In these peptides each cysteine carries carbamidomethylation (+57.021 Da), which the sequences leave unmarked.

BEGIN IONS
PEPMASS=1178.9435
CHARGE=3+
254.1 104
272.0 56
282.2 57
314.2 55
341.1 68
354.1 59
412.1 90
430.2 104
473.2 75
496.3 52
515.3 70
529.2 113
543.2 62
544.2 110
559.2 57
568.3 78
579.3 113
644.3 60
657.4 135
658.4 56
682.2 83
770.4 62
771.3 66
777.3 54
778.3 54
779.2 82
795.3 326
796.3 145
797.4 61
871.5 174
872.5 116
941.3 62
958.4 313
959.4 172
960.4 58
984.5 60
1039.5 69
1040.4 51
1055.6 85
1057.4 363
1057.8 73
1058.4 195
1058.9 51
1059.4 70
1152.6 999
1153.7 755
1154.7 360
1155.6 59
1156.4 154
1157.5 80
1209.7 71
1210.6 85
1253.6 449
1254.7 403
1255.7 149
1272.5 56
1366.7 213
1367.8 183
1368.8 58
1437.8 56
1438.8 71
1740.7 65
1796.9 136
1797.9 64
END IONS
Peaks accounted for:
ion	m/z
y3-H2O	341.1
b3	354.1
y4	473.2
b9++	529.2
y5	544.2
b5	568.3
b10++	579.3
y6	657.4
y6 isotope	658.4
b6	682.2
y7	770.4
b7-H2O	777.3
b7-NH3	778.3
b7	795.3
b7 isotope	796.3
y8	871.5
y8 isotope	872.5
b8-NH3	941.3
b8	958.4
b8 isotope	959.4
y9	984.5
b9-H2O	1039.5
y10	1055.6
b9	1057.4
y11	1152.6
y11 isotope	1153.7
b10	1156.4
b10 isotope	1157.5
y12	1253.6
y12 isotope	1254.7
y13	1366.7
y13 isotope	1367.8
y14	1437.8
Interpretation: THDVDNLYVVDSSFFPSSSAITPALTIIANALR
P(correct): 0.99
Theoretical neutral mass: 3533.8042 Da | Backbone bonds with an ion: 18 of 32 | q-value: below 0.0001 | Species: Trichodesmium erythraeum

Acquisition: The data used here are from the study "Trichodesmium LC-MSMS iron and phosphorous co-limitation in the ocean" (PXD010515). Sample organism: Trichodesmium erythraeum IMS101. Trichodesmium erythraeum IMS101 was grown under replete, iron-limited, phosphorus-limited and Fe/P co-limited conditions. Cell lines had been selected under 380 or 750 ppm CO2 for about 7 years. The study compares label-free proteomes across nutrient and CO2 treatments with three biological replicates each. Sample conditions: strain: IMS101. Digestion protease: trypsin. Data were collected on Orbitrap Fusion. MS2 resolution: low (0.5 m/z tolerance).